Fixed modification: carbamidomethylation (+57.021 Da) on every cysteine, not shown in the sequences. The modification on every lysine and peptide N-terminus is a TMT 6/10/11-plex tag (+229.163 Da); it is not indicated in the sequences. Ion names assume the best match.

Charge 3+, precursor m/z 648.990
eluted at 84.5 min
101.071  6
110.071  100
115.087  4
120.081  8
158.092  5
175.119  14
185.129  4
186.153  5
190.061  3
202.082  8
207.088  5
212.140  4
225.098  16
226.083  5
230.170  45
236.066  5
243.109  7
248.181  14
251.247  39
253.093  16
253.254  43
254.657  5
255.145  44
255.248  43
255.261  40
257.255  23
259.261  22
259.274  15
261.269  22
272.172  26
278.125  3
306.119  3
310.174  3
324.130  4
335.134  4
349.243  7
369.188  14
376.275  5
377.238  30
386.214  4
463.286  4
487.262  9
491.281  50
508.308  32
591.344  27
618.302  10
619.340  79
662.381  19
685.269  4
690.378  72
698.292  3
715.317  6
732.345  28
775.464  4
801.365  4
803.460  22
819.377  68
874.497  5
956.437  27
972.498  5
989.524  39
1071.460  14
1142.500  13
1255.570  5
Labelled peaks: immonium Q (101.071), immonium H (110.071), immonium F (120.081), y1-NH3 (158.092), y1 (175.119), internal-AL (185.129), internal-SN (202.082), internal-HS-H2O (207.088), internal-HS (225.098), whole tag (230.170), internal-NQ (243.109), internal-DH (253.093), y2-NH3 (255.145), y2 (272.172), internal-ADH (324.130), a1 (349.243), y3-NH3 (369.188), b1 (377.238), y3 (386.214), a2 (463.286), y4 (487.262), b2 (491.281), a3 (591.344), y5 (618.302), b3 (619.340), a4 (662.381), b4 (690.378), y6-NH3 (715.317), y6 (732.345), a5 (775.464), y7-H2O (801.365), b5 (803.460), y7 (819.377), b6 (874.497), y8 (956.437), b7-NH3 (972.498), b7 (989.524), y9 (1071.460), y10 (1142.500)
Peptide call: FNQALADHSNMTNPR
Reliability: 0.99
Calculated mass: 1943.9475 Da; Bond coverage: 14 of 14; Species: Mytilus galloprovincialis; Residues whose order the peaks leave open: none

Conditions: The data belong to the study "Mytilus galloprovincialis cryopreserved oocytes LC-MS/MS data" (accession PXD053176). Source organism: Mytilus galloprovincialis. Sample details: material: oocytes; multiplexed conditions: seawater control, DMSO 1.5 M, ethylene glycol 1.5 M, each cryoprotectant with flash freezing or monitored slow freezing; fraction: 5. The enzyme used for digestion was trypsin. The instrument was LTQ Orbitrap Elite.